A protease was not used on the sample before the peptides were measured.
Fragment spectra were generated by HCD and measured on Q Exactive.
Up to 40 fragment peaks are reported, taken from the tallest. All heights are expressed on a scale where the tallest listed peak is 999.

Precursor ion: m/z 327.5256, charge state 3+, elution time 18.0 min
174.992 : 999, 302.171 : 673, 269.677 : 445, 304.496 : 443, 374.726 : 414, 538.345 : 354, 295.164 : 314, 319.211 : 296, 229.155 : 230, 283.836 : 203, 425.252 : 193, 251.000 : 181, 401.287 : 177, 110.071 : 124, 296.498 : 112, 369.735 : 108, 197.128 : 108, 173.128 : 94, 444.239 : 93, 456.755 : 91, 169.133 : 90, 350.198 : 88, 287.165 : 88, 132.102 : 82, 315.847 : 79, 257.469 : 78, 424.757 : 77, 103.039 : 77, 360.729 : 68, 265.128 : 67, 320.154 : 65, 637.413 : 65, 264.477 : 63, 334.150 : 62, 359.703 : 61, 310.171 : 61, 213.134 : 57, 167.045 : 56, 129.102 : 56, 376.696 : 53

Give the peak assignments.
132.10 is y1, 401.29 is y3, 538.35 is y4, 269.68 is y4^2, 637.41 is y5, 319.21 is y5^2, 369.74 is y6^2, 360.73 is y6-18^2, 424.76 is y7-18^2, 425.25 is y7-17^2, 110.07 is imm. H

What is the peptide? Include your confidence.
NQTVHRLL - 0.99